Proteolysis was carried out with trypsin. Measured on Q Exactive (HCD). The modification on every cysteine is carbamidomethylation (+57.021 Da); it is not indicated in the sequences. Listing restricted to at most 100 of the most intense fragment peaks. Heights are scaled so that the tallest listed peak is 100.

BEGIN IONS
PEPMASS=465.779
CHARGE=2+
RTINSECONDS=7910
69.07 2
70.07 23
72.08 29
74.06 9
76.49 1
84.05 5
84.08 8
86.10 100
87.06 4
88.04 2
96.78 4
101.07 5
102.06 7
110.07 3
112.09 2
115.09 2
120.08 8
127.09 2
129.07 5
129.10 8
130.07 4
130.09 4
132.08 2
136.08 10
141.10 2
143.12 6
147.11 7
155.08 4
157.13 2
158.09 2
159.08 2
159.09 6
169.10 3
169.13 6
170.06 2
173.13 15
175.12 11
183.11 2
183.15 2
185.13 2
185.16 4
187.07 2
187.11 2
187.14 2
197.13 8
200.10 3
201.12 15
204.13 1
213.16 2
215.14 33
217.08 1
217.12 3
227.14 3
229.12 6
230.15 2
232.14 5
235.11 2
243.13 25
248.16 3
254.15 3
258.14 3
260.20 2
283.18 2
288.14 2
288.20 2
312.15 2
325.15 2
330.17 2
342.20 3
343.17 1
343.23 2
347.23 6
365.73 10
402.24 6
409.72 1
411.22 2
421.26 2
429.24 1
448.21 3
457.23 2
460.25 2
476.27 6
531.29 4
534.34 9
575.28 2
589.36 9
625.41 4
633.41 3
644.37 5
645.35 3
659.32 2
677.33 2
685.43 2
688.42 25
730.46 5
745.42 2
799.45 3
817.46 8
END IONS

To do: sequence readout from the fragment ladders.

Given a precursor m/z of 465.779 and a charge of 2+, the neutral mass equals 929.543 Da.

Beginning at water plus a proton (19.018), read the y ions from the C-terminus:
y1 147.11: +128.09 = K
y2 260.20: +113.09 = L/I
y3 347.23: +87.03 = S
y4 476.27: +129.04 = E
y5 589.36: +113.09 = L/I
y6 688.42: +99.06 = V
y7 817.46: +129.04 = E
MH+ - last y ion: 113.09 = L/I

Take a proton (1.007) as the start and read the b series from the N-terminus:
b2 243.13: +242.12 = possibly E + L/I, or K + N (order not shown)
b3 342.20: +99.07 = V

The spectrum is assigned to LEVLESLK, calculated mass 929.543 Da. Caveat: nothing in these steps tells L from I.

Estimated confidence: 99%
What each peak is: 72.08 imm(V) | 84.05 imm(E-H2O) | 84.08 imm(K-NH3) | 86.10 imm(L/I) | 102.06 imm(E) | 129.10 y1-H2O | 130.09 y1-NH3 | 147.11 y1 | 173.13 internal SL-CO | 183.11 internal SL-H2O | 185.16 internal VL-CO | 201.12 internal SL | 213.16 internal VL | 215.14 a2 | 217.08 internal ES | 229.12 internal EV | 243.13 b2 | 260.20 y2 | 312.15 internal LES-H2O | 330.17 internal LES | 342.20 b3 | 347.23 y3 | 476.27 y4 | 589.36 y5 | 688.42 y6 | 799.45 y7-H2O | 817.46 y7